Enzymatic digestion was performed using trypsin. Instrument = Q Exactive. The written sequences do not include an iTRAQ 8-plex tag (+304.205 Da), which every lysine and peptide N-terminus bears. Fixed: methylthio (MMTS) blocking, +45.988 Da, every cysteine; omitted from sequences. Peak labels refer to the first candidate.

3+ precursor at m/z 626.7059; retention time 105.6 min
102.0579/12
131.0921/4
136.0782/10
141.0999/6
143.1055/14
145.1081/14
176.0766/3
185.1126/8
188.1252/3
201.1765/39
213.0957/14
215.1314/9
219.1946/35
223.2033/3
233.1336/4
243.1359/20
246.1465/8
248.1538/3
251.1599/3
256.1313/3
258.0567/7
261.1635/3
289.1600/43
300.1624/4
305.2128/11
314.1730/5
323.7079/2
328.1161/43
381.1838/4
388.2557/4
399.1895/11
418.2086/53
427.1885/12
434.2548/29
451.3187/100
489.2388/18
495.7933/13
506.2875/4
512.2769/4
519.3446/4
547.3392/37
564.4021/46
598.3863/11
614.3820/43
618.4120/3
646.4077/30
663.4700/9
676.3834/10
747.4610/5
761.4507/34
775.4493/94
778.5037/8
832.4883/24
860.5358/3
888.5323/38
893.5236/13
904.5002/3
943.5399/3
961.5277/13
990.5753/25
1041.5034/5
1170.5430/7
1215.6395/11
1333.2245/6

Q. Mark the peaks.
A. y1 +K (451.3187), y2 +L (564.4021), y3 +V (663.4700), y4 +D (778.5037), y5 +D (893.5236), y6 +P (990.5753), y6^2 (495.7933), b1 +E (434.2548), b2 +I (547.3392), b3 +V (646.4077), b4 +E (775.4493), b5 +I (888.5323), b8 +PDD (1215.6395), a2 (519.3446), a3 (618.4120), a5 (860.5358), EI internal (243.1359), PDD internal (328.1161), whole tag (305.2128)

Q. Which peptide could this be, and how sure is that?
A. {"EIVEIPDDVLK": 0.99}

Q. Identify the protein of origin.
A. Putative initiation factor eIF-4 gamma, MA3 (Lalb_Chr07g0179911, A0A6A4Q854, Lupinus albus), residues 90 to 100 (shared; other genes: 1).

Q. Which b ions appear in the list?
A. b1, b2, b3, b4, b5 and b8.

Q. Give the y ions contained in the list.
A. y1, y2, y3, y4, y5 and y6.